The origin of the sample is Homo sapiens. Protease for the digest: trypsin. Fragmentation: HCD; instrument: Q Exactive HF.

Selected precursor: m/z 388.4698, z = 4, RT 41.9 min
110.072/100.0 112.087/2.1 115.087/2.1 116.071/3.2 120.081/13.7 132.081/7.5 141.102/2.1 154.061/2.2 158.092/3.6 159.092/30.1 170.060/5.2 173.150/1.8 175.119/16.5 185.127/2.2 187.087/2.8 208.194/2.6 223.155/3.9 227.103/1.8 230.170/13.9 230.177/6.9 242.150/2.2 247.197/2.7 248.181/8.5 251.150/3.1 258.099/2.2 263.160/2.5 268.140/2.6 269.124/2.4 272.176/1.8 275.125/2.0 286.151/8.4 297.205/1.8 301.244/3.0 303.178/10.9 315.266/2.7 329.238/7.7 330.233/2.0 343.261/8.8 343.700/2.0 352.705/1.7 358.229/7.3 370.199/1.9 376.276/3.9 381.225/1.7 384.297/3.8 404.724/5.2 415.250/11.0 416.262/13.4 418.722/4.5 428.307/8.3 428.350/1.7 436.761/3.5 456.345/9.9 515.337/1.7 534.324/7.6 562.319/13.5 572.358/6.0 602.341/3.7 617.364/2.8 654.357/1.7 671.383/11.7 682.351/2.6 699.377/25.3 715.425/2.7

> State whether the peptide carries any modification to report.
Modified: yes (a TMT 6/10/11-plex tag on the N-terminus).

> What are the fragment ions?
175.12 is y(1) +R, 303.18 is y(2) +Q, 416.26 is y(3) +L, 602.34 is y(4) +W, 715.43 is y(5) +L, 358.23 is b(1) +(+229.16)-Q, 415.25 is b(2) +G, 562.32 is b(3) +F, 699.38 is b(4) +H, 418.72 is b(5)^2 +H, 158.09 is y(1)-17, 286.15 is y(2)-17, 682.35 is b(4)-17, 330.23 is a(1), 534.32 is a(3), 671.38 is a(4), 223.16 is int. HL-28, 242.15 is int. LQ, 251.15 is int. HL, 275.13 is int. HH, 110.07 is H immonium, 112.09 is R-17 immonium, 120.08 is F immonium, 159.09 is W immonium, 230.17 is tag ion

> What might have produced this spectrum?
* (+229.16)-QGFHHLWLQR	99%